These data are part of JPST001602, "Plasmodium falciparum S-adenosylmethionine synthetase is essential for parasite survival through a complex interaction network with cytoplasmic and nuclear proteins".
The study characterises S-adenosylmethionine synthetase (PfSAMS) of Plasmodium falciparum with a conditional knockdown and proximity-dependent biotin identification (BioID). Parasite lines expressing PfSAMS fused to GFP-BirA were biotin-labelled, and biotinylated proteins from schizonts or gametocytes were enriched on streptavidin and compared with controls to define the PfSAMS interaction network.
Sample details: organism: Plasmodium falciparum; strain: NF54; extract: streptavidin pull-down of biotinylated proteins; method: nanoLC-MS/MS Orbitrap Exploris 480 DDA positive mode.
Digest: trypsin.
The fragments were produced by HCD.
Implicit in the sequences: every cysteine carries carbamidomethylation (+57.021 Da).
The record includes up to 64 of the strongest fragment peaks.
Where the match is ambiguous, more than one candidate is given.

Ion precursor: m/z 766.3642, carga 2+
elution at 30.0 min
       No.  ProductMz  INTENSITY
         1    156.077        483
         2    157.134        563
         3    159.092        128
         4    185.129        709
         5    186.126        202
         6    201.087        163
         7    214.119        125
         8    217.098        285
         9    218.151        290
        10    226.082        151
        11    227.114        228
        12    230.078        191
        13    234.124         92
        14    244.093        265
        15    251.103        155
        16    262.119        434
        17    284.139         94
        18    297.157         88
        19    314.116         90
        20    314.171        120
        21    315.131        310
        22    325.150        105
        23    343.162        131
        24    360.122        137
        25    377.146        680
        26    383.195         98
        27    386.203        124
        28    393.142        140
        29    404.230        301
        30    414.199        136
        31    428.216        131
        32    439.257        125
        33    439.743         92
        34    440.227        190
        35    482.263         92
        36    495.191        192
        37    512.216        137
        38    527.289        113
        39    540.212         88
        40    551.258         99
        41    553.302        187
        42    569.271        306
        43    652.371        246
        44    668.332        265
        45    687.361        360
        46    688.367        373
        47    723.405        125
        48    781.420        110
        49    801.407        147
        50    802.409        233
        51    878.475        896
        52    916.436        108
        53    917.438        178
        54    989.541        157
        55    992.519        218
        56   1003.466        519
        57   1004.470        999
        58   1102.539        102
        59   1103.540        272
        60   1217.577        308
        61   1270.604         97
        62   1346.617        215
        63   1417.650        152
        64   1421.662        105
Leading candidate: FNDYNPLVENVAH, 99%
Elemental formula: C69H98N18O22
Monoisotopic mass: 1530.7103 Da
Cleavages seen: 10 of 12
Precursor neutral mass: 1530.714 Da
Order not fixed by the main ion series: F1-N2, N10-V11
Identified fragments:
mz,ion
156.077,y1
227.114,y2
234.124,a2
262.119,b2
325.150,int VEN-H2O
343.162,int VEN
360.122,b3-NH3
377.146,b3
393.142,int NDY
414.199,int ENVA
439.257,int PLVE
439.743,y8^2
440.227,y4
512.216,a4
540.212,b4
551.258,y5-H2O
553.302,int PLVEN
569.271,y5
652.371,int PLVENV
668.332,y6
781.420,y7
878.475,y8
992.519,y9
1270.604,y11